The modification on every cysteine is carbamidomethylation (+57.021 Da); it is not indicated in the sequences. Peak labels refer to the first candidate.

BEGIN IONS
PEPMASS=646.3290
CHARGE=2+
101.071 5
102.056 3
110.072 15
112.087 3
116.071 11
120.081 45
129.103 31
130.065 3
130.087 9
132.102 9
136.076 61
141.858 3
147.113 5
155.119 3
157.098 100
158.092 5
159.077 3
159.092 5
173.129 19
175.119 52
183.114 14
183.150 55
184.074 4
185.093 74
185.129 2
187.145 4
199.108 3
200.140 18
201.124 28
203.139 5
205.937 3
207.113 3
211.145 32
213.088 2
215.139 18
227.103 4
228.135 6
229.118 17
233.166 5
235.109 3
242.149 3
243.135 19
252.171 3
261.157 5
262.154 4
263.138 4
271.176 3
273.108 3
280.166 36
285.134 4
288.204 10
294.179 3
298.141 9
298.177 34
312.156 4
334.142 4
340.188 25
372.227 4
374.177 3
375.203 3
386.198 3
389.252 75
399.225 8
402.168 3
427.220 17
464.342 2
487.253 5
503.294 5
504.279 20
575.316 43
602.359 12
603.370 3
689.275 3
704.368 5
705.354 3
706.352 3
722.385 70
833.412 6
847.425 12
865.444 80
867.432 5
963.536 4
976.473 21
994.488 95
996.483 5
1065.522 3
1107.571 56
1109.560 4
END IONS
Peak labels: 102.06: imm E, 112.09: imm R-NH3, 120.08: imm F, 157.10: a(2), 158.09: y(1)-NH3, 175.12: y(1), 183.15: int(PL-CO), 185.09: b(2), 187.15: int(TL-CO), 211.15: int(PL), 215.14: int(TL), 243.14: int(LE), 271.18: y(2)-NH3, 273.11: int(EE[Methyl]), 280.17: b(3)-H2O, 288.20: y(2), 298.18: b(3), 334.14: int(FAD), 340.19: int(PLE), 372.23: y(3)-NH3, 389.25: y(3), 399.23: a(4), 427.22: b(4), 487.25: y(4)-NH3, 504.28: y(4), 575.32: y(5), 704.37: y(6)-H2O, 705.35: y(6)-NH3, 722.39: y(6), 865.44: y(7), 976.47: y(8)-H2O, 994.49: y(8), 1107.57: y(9)
Shortlist:
* SPLEE[Methyl]FADTLR - 90%
Elemental formula: C57H90N14O20 | Monoisotopic mass: 1290.6456 Da | Precursor error: -1.7 ppm | Intensity explained: 71% | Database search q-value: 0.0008 | Species: Neurospora crassa

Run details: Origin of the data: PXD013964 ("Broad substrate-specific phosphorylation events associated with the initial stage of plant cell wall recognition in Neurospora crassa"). The material is from Neurospora crassa. Recorded for this sample: strain: FGSC 2489; genotype: wild type; medium: Vogel's salts, pre-grown on 2% sucrose; treatment: cellobiose; dose: 0.5%; time: 2 minute. Digestion of the proteins employed trypsin. Instrument of acquisition: Q Exactive.